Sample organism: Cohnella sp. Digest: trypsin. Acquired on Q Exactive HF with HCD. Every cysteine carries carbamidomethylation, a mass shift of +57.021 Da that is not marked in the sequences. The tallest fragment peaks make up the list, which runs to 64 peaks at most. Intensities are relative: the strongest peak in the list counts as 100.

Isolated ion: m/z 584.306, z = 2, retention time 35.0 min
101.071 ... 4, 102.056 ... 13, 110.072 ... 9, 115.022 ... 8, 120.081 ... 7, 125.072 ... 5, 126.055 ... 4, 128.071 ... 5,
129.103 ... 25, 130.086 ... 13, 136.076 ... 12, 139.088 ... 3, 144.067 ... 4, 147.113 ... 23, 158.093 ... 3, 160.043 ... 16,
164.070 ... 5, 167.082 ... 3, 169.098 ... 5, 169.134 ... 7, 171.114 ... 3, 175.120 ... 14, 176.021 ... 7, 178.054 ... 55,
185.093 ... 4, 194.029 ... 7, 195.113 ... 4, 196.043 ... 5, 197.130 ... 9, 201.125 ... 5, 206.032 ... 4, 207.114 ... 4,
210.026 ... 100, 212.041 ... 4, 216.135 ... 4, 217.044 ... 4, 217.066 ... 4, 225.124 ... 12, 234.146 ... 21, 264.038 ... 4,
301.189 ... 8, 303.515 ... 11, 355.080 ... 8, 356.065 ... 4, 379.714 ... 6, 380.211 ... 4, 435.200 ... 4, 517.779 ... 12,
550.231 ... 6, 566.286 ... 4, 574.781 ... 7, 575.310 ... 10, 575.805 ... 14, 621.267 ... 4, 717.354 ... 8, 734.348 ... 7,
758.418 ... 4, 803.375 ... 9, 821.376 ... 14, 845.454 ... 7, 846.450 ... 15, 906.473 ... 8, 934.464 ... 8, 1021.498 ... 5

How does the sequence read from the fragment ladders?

Converting the precursor at m/z 584.306 (2+) to neutral mass gives 1166.597 Da.

b series, N-terminal residue first, counted from a proton (1.007):
b(n) 435.200: +434.193 = a gap that this step does not resolve
b(n) 550.231: +115.031 = D
b(n) 621.267: +71.036 = A
b(n) 734.348: +113.081 = L/I
b(n) 821.376: +87.028 = S
b(n) 934.464: +113.088 = L/I
b(n) 1021.498: +87.034 = S
End of the b ladder to MH+ - H2O: 128.10 = K

Combined: <434.193>DALSLSK. These steps give only the mass of each gap. I and L are not distinguished.

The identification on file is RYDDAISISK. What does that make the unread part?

The gap of 434.193 is RYD, calculated 434.191.
Calculated mass 1166.593 Da; observed 1166.597 Da.

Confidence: almost certain, 99%
Labelled peaks: 129.10 [y1-H2O], 147.11 [y1], 234.15 [y2], 821.38 [b7], 130.09 [y1-NH3], 136.08 [imm Y], 803.38 [b7-H2O], 906.47 [a8], 934.46 [b8], 734.35 [b6], 550.23 [b4], 1021.50 [b9], 216.14 [y2-H2O], 621.27 [b5], 435.20 [b3]